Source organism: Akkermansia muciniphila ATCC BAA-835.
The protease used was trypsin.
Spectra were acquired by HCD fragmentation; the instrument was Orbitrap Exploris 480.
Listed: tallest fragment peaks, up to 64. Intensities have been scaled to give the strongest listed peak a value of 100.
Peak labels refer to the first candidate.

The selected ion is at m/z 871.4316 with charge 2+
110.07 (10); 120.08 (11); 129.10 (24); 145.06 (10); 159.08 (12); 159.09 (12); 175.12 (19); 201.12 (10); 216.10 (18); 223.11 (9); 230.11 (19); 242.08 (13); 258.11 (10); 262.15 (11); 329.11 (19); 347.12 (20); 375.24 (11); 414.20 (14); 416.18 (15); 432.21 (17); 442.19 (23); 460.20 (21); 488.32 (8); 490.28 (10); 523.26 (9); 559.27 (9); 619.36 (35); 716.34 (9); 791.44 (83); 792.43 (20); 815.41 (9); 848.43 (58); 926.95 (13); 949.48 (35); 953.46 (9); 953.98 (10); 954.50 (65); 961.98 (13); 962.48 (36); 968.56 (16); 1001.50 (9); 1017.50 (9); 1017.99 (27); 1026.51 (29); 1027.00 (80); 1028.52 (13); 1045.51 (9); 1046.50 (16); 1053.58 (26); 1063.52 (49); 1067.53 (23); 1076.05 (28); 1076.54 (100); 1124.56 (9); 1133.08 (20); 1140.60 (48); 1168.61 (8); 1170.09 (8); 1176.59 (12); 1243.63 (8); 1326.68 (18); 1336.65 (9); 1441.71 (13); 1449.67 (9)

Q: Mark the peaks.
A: immonium F = 120.08 | b2 = 159.08 | immonium W = 159.09 | y1 = 175.12 | b3 = 230.11 | int(AAD) = 258.11 | b5 = 416.18 | y7 = 791.44 | y8 = 954.50 | y9 = 1053.58 | y10 = 1140.60 | y11 = 1326.68 | y12 = 1441.71

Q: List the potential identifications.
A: SAAADWSVYPLGTTFR 0.99
Further peaks fit a co-eluting peptide: GSDSLVEALRMDSSVNTGGDMLLSR (3+), giving b2 = 145.06 | y2 = 262.15 | b4 = 347.12 | y3 = 375.24 | b5 = 460.20 | y4 = 488.32 | b6 = 559.27 | y5 = 619.36 | y8 = 848.43 | y9 = 949.48 | y10 = 1063.52 | y13 = 1336.65